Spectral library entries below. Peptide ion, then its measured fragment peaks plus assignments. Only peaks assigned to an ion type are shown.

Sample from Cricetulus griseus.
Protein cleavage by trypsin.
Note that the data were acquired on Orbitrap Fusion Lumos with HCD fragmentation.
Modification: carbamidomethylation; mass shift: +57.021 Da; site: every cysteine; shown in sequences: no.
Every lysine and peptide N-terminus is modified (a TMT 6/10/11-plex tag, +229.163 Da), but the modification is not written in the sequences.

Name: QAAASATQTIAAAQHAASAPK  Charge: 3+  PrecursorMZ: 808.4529
181.109	4	int(HA-CO)
209.103	12	int(HA)
212.103	8	int(TQ-H2O)
230.114	7	int(TQ)
230.170	34	intact tag
330.235	5	a1
337.163	5	int(AQH)
358.230	13	b1
376.277	16	y1
408.200	4	int(AAQH)
429.266	12	b2
455.769	6	y7++
473.329	100	y2
500.304	17	b3
544.367	17	y3
571.341	23	b4
631.398	27	y4
640.362	6	b5-H2O
658.373	23	b5
702.436	43	y5
711.400	8	b6-H2O
729.410	31	b6
773.473	41	y6
812.448	8	b7-H2O
830.458	25	b7
861.461	3	b16++
910.532	18	y7
958.517	16	b8
1015.541	4	b20-H2O++
1021.567	3	y8-NH3
1038.589	3	y8
1041.553	18	b9-H2O
1059.564	25	b9
1109.628	4	y9
1154.638	7	b10-H2O
1172.648	10	b10
1180.664	4	y10
1243.686	13	b11
1251.702	4	y11
1314.722	10	b12
1385.760	7	b13
1513.820	6	b14
Posterior probability: 99%

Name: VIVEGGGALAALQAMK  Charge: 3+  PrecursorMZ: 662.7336
157.134	5	int(AL-CO)
185.129	5	int(AL)
230.170	55	intact tag
242.150	5	int(LQ)
301.244	3	a1
329.239	6	b1
376.276	46	y1
442.323	8	b2
507.317	35	y2
529.319	3	y8-NH3++
541.392	11	b3
578.354	39	y3
670.434	10	b4
689.385	11	y4-NH3
706.412	26	y4
784.471	5	b6
819.497	14	y5
841.498	40	b7
884.540	7	a8
890.534	7	y6
912.535	100	b8
961.571	4	y7
1025.619	11	b9
1096.656	10	b10
1167.693	12	b11
Posterior probability: 99%